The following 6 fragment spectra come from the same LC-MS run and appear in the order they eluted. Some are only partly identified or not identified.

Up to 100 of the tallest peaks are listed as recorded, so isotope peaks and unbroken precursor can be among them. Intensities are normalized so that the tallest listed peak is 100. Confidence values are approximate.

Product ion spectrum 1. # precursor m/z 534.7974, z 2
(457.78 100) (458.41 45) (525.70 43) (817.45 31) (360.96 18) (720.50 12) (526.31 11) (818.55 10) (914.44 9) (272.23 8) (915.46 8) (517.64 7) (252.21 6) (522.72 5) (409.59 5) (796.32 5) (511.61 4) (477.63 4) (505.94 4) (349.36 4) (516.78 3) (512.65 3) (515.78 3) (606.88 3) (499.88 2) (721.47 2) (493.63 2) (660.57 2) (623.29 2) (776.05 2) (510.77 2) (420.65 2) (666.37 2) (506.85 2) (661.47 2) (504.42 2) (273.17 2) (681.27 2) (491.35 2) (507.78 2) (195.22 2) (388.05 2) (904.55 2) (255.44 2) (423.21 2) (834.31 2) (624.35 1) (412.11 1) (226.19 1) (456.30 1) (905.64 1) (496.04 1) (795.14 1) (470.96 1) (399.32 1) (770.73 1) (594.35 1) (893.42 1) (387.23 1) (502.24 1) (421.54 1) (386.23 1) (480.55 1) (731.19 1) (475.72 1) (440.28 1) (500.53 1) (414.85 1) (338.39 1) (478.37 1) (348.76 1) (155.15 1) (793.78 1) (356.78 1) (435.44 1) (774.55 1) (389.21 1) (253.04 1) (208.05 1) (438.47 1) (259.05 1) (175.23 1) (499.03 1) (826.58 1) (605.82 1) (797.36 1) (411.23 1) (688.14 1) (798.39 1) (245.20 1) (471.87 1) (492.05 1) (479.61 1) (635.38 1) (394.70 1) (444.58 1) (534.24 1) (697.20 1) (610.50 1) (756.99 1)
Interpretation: unknown

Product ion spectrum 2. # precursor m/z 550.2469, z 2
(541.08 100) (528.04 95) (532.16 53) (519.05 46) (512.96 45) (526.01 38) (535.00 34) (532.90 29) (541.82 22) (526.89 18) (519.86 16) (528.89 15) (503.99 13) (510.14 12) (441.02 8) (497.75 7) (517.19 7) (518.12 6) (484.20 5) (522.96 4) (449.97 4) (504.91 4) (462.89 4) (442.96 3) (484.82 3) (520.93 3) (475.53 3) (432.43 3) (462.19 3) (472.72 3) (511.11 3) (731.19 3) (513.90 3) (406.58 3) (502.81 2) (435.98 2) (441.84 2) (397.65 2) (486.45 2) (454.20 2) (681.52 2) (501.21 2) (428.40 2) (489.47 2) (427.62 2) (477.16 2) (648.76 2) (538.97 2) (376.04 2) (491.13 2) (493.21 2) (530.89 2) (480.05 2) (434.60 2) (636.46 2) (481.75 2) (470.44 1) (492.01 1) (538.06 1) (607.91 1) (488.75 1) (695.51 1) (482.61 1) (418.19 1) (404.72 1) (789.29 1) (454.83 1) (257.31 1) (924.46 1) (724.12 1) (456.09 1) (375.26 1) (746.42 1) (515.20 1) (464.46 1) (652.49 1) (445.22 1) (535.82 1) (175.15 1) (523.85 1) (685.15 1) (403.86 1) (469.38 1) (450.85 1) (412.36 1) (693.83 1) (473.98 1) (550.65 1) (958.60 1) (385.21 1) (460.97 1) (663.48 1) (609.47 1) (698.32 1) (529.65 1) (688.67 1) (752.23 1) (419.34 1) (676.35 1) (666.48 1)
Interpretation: no confident match

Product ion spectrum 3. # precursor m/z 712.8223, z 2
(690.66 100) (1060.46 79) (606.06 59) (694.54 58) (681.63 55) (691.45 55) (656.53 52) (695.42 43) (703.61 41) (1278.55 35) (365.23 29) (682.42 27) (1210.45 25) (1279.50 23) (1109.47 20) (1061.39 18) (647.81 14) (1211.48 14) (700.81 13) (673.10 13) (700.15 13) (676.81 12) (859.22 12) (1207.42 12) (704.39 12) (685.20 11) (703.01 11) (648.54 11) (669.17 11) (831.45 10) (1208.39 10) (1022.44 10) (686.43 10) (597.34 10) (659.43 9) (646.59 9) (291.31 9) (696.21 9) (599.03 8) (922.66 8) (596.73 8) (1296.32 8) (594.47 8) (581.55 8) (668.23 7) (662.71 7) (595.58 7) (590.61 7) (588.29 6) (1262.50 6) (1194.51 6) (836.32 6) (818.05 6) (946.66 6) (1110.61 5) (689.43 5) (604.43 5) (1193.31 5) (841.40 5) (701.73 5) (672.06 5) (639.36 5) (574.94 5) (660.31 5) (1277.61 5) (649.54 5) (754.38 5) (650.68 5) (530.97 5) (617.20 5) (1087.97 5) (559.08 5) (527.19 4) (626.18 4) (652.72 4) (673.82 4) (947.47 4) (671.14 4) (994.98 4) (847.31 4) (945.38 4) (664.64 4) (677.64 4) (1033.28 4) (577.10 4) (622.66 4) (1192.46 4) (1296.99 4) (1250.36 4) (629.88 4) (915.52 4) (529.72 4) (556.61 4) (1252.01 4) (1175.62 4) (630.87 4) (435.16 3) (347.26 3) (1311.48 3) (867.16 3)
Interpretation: unassigned

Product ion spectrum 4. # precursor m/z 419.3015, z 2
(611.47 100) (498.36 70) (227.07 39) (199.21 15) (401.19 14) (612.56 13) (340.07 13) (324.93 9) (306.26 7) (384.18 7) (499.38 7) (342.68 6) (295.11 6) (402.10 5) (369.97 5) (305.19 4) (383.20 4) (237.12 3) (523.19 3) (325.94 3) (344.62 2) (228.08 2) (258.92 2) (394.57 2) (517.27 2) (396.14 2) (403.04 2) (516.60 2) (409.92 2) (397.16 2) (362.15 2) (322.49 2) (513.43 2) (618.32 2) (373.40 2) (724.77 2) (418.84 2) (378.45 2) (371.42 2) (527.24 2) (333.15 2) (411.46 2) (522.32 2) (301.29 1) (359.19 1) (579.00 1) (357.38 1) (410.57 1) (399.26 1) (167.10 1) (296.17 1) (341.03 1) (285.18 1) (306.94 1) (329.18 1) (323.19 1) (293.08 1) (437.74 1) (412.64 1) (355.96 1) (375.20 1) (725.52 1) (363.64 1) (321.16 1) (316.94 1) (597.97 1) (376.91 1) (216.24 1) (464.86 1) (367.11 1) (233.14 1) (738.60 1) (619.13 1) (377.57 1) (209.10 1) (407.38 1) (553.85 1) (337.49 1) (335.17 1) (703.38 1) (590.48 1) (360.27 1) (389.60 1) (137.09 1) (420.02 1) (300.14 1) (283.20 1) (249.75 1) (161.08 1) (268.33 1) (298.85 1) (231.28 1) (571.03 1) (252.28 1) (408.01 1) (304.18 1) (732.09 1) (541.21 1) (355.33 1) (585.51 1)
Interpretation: IIIPILR (60%)
Peak assignments: 199.21 is a2, 227.07 is b2, 306.26 is y5 2+, 340.07 is b3, 383.20 is y3-H2O, 384.18 is y3-NH3, 401.19 is y3, 402.10 is y3 isotope, 498.36 is y4, 499.38 is y4 isotope, 611.47 is y5, 612.56 is y5 isotope

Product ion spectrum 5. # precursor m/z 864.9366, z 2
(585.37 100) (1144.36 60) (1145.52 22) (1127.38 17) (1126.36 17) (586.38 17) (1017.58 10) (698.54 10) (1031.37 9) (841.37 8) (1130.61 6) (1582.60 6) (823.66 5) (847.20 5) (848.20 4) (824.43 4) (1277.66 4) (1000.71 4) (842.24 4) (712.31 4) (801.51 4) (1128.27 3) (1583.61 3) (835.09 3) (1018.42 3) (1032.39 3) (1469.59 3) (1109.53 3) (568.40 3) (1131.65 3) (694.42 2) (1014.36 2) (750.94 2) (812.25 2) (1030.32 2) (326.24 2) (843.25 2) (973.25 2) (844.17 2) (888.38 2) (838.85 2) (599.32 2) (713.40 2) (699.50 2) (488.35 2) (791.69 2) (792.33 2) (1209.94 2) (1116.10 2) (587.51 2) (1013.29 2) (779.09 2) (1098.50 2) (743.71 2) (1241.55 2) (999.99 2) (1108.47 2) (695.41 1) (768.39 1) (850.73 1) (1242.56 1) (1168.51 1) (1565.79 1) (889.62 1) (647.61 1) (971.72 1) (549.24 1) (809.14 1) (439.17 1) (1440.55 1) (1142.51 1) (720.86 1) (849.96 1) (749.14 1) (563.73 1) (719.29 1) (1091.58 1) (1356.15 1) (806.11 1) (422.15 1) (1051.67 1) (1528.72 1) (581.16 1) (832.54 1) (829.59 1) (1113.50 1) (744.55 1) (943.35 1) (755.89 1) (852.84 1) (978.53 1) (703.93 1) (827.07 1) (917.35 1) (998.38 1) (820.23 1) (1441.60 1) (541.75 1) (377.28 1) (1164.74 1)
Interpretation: no reliable match

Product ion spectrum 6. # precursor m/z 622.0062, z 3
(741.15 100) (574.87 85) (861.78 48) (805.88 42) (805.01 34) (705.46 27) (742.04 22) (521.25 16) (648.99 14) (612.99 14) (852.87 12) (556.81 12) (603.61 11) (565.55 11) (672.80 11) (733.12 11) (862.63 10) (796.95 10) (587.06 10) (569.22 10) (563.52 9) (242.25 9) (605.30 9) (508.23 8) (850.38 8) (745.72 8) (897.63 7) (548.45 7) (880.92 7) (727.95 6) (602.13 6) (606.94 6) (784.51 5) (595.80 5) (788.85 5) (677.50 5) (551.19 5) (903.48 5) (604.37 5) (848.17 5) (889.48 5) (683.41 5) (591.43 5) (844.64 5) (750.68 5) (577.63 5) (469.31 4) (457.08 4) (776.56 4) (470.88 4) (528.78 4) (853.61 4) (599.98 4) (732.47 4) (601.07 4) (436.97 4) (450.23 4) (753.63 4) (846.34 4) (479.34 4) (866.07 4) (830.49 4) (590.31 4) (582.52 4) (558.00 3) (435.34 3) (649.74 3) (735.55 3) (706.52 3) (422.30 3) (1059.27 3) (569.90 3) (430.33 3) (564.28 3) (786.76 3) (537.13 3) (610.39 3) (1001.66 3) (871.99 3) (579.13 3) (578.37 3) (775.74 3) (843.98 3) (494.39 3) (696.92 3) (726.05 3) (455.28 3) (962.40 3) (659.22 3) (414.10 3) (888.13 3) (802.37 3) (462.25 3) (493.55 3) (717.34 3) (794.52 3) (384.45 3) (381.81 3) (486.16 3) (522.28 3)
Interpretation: no confident match

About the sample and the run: This one is from Trypanosoma brucei. The sample: material: cell lysate; treatment: affinity pull-down with TbUMSBP2 bait; extract: high-salt eluate, SDS-PAGE gel band, tryptic digest. Digestion enzyme: trypsin. These are CID spectra acquired on LTQ Orbitrap. Fragment m/z values are accurate only to about 0.5.